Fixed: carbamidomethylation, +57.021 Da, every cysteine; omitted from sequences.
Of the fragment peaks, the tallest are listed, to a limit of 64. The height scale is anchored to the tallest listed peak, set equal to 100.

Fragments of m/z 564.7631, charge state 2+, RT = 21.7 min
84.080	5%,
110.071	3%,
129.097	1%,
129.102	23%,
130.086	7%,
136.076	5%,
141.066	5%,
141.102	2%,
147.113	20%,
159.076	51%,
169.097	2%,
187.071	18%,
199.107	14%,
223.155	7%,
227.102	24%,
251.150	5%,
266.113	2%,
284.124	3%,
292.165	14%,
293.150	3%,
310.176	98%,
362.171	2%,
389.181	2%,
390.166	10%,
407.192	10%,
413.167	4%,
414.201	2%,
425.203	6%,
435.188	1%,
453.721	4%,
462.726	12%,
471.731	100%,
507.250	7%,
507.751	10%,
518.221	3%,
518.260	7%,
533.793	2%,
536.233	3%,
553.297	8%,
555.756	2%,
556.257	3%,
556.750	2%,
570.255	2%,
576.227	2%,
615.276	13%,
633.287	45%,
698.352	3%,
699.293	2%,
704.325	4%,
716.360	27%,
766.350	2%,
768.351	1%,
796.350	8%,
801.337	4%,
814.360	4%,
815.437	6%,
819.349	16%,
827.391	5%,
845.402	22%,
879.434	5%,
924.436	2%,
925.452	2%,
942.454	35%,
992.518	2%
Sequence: DAPEYKDYK (confidence 0.99)
Mods: none; Elemental formula: C51H73N11O18; Mass error: -1.6 ppm; Share of listed intensity explained: 88%; Observed mass: 1127.512 Da; Order not fixed by the main ion series: none
Peaks accounted for:
471.731: y7 2+
310.176: y2
159.076: a2
633.287: PEYKD internal
942.454: y7
716.360: y5
227.102: PE internal
129.102: y1-H2O
845.402: y6
147.113: y1
187.071: b2
819.349: b7
199.107: PE-CO internal
292.165: y2-H2O
462.726: y7-H2O 2+
407.192: y3-H2O
390.166: PEY internal
796.350: PEYKDY internal
553.297: y4
130.086: y1-NH3
507.250: y8 2+
518.260: PEYK internal
425.203: y3
84.080: immonium K-NH3
136.076: immonium Y
827.391: y6-H2O
704.325: b6
801.337: b7-H2O
413.167: b4
698.352: y5-H2O
284.124: b3
536.233: EYKD internal
293.150: y2-NH3
141.102: AP-CO internal
570.255: YKDY internal
555.756: prec-H2O 2+
169.097: AP internal
924.436: y7-H2O
576.227: b5
414.201: y6-H2O 2+
266.113: b3-H2O

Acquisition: The sample derives from Prevotella intermedia ATCC 25611 = DSM 20706. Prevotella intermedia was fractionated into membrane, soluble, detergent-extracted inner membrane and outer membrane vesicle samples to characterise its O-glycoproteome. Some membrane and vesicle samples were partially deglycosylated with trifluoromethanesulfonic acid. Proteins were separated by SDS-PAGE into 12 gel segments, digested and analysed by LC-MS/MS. Recorded for this sample: strain: ATCC 25611. Digestion: trypsin. Instrument for these spectra: Orbitrap Fusion Lumos.